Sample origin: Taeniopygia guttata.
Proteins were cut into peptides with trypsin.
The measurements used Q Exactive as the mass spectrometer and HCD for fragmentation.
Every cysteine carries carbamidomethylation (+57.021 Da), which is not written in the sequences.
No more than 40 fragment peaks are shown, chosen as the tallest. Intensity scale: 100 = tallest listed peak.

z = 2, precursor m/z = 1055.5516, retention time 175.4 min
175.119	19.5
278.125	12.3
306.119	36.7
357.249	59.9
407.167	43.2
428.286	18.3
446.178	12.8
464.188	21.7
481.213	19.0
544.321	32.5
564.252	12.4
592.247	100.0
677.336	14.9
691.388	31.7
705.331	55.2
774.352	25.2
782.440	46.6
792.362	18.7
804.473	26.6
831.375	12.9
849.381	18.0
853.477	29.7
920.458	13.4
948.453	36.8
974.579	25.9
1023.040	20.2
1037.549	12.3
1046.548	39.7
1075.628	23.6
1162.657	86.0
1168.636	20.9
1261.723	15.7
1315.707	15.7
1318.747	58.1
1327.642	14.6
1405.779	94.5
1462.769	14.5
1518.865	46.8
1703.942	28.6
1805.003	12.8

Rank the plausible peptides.
[Gln->pyro-Glu]-QGHTGQLSGVSTGLLFGGALAR
Estimated confidence: confident
Lower-ranked matches: nothing close

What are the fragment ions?
175.119 -> y1; 544.321 -> y6; 691.388 -> y7; 804.473 -> y8; 974.579 -> y10; 1075.628 -> y11; 1162.657 -> y12; 1261.723 -> y13; 1318.747 -> y14; 1405.779 -> y15; 1518.865 -> y16; 1703.942 -> y18; 1805.003 -> y19; 306.119 -> b3; 407.167 -> b4; 464.188 -> b5; 592.247 -> b6; 705.331 -> b7; 792.362 -> b8; 849.381 -> b9; 948.453 -> b10; 446.178 -> b5-H2O; 774.352 -> b8-H2O; 831.375 -> b9-H2O; 278.125 -> a3; 564.252 -> a6; 677.336 -> a7; 920.458 -> a10; 1046.548 -> parent-H2O(2+)